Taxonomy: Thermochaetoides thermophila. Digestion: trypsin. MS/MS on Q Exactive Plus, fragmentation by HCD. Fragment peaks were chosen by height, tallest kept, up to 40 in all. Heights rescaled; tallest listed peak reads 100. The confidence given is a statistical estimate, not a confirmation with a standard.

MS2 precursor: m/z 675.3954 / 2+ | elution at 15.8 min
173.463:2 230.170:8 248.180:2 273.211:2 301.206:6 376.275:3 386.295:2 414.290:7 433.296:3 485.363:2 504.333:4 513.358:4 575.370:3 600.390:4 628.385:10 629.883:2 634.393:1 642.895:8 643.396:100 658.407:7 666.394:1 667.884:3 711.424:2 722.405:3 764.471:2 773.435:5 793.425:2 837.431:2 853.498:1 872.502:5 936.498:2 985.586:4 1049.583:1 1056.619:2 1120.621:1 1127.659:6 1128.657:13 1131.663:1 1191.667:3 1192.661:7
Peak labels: 376.275 = y1 +K(tmt), 433.296 = y2 +G, 504.333 = y3 +A, 575.370 = y4 +A, 722.405 = y5 +M(ox), 837.431 = y6 +D, 936.498 = y7 +V, 1049.583 = y8 +I, 301.206 = b1 +(tmt)-A, 414.290 = b2 +I, 513.358 = b3 +V, 628.385 = b4 +D, 658.407 = y5-64, 773.435 = y6-64, 872.502 = y7-64, 985.586 = y8-64, 711.424 = b5-64, 853.498 = b7-64, 273.211 = a1, 386.295 = a2, 485.363 = a3, 600.390 = a4, 643.396 = precursor-64^2, 666.394 = precursor-18^2, 230.170 = cleaved tag
Matches:
1. (tmt)-AIVDM(ox)AAGK(tmt) [secure, 99%]
Molecular formula: C53[13C]8H106N12[15N]2O17S
Theoretical neutral mass: 1348.7790 Da
Matched intensity: 78%
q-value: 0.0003
Protein's organism: Chaetomium thermophilum
Order not fixed by the main ion series: none